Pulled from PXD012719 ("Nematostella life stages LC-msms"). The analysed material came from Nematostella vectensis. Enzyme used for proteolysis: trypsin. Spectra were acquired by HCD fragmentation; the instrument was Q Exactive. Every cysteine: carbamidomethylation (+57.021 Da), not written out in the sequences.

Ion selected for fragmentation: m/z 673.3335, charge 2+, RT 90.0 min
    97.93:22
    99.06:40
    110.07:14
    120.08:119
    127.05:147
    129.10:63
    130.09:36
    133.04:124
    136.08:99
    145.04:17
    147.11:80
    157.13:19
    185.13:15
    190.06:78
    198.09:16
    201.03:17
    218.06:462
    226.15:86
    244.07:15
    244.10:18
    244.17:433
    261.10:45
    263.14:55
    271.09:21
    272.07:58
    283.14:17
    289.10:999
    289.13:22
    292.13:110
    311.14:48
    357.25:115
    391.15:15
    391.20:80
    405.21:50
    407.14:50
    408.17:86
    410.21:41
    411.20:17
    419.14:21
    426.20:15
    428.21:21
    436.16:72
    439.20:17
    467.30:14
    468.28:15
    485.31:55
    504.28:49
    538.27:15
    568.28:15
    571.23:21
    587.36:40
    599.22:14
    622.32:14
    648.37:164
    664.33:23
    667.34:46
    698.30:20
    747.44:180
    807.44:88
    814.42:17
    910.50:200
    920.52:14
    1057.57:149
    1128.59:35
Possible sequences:
- CGAFYVYQLPK	99%
Modifications: only the fixed ones; Monoisotopic mass: 1344.6536 Da; Precursor mass error: -0.9 ppm; Explained intensity: 83%; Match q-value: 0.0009; Measured neutral mass: 1344.652 Da
Interpreted peaks: imm(F) = 120.08 | y1-H2O = 129.10 | y1-NH3 = 130.09 | a1 = 133.04 | imm(Y) = 136.08 | y1 = 147.11 | a2 = 190.06 | b2 = 218.06 | y2-H2O = 226.15 | y2 = 244.17 | a3 = 261.10 | internal-YV = 263.14 | b3-H2O = 271.09 | internal-FY-CO = 283.14 | b3 = 289.10 | internal-YQ = 292.13 | internal-FY = 311.14 | y3 = 357.25 | internal-VYQ = 391.20 | internal-YQL = 405.21 | a4 = 408.17 | internal-FYV = 410.21 | internal-YVY = 426.20 | b4 = 436.16 | y4-H2O = 467.30 | y4-NH3 = 468.28 | y4 = 485.31 | internal-VYQL = 504.28 | a5 = 571.23 | b5 = 599.22 | y5 = 648.37 | parent-H2O 2+ = 664.33 | b6 = 698.30 | y6 = 747.44 | y7 = 910.50 | y8 = 1057.57